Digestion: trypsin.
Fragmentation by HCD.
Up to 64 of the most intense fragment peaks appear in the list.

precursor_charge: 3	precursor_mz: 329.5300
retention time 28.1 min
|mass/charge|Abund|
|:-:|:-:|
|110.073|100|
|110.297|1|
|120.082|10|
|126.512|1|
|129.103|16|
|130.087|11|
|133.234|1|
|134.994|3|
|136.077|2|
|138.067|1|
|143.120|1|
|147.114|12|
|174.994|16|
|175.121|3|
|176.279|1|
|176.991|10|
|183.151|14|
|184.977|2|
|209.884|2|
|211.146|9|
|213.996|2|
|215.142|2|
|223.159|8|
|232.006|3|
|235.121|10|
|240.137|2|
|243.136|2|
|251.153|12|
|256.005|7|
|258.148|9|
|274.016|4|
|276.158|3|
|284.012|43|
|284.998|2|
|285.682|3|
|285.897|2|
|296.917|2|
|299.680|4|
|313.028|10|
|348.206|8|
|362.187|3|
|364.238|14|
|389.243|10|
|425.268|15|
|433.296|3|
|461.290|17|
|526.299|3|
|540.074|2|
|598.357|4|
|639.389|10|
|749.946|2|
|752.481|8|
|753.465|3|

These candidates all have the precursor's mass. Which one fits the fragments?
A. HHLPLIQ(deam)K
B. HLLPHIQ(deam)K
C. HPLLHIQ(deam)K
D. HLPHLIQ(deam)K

HPLLHIQ(deam)K, labeled C. b and y ion matches: 8 for A, 10 for B, 12 for C and 10 for D.

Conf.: 90%
Annotation: 147.114 (y1 +K), 276.158 (y2 +Q(deam)), 389.243 (y3 +I), 526.299 (y4 +H), 639.389 (y5 +L), 752.481 (y6 +L), 425.268 (y7++ +P), 235.121 (b2 +HP), 348.206 (b3 +L), 461.290 (b4 +L), 598.357 (b5 +H), 299.680 (b5++), 129.103 (y1-H2O), 130.087 (y1-NH3), 258.148 (y2-H2O), 433.296 (a4), 183.151 (int(PL-CO)), 211.146 (int(PL)), 215.142 (int(IQ(deam)-CO)), 223.159 (int(LH-CO)), 243.136 (int(IQ(deam))), 251.153 (int(LH)), 364.238 (int(LLH)), 110.073 (immonium H)